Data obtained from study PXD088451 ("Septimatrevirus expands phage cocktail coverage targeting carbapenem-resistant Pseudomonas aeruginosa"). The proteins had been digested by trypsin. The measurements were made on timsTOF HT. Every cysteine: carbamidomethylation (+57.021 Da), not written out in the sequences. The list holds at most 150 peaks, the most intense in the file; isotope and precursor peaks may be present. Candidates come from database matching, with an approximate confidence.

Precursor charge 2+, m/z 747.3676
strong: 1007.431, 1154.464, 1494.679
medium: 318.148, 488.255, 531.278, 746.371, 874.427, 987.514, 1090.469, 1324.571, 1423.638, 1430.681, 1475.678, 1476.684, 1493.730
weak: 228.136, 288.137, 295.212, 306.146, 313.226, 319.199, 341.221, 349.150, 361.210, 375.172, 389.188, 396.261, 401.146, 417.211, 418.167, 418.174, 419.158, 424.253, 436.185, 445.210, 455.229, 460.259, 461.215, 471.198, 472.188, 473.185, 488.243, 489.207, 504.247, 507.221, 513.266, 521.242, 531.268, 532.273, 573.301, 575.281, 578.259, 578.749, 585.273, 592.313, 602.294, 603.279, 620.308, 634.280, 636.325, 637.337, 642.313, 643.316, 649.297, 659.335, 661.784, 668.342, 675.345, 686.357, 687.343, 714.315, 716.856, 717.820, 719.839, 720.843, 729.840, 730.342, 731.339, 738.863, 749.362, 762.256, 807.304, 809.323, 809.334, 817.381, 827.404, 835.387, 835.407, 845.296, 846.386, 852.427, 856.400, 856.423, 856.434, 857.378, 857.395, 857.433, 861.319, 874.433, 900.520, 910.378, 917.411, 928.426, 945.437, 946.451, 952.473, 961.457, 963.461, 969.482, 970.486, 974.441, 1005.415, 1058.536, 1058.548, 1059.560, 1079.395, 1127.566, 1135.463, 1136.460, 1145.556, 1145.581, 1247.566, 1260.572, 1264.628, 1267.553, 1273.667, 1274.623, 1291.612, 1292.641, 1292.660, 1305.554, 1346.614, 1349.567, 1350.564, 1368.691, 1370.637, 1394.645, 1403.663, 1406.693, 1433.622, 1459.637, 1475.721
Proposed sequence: SNFSALQSQPDATK [0.99]
Formula: C63H100N18O24 | Intensity explained: 21% | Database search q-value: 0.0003 | Observed mass: 1492.721 Da | Order not shown by the fragments: Q7-S8, P10-D11, A12-K14
Labelled peaks:
- y3, 319.199
- b3, 349.150
- b4-H2O, 418.174
- b4-NH3, 419.158
- b4, 436.185
- b5-H2O, 489.207
- b5, 507.221
- y5-H2O, 513.266
- y5, 531.278
- y11 2+, 573.301
- a6, 592.313
- b6-H2O, 602.294
- b6-NH3, 603.279
- b6, 620.308
- y6-NH3, 642.313
- y6-NH3 isotope, 643.316
- y6, 659.335
- b7-H2O, 730.342
- b7-H2O isotope, 731.339
- parent-NH3 2+, 738.863
- b8-H2O, 817.381
- b8, 835.387
- y8-H2O, 856.423
- y8, 874.427
- b9-H2O, 945.437
- b9, 963.461
- y9, 987.514
- y10, 1058.548
- y10 isotope, 1059.560
- y11-H2O, 1127.566
- y11, 1145.581
- y12-H2O, 1274.623
- y12, 1292.641
- y13, 1406.693
- parent, 1493.730
Another precursor seems to contribute: AVGIM[Oxidation]PTCAGCDVK (2+, m/z 747.84): b3 228.136, b4 341.221, y3 361.210, b5 488.255, y4 521.242, y5 578.259, y6 649.297, b7 686.357, y7 809.334, b8 846.386, y8 910.378, b10 974.441, y9 1007.431, y10 1154.464, y11 1267.553, y12 1324.571, y13 1423.638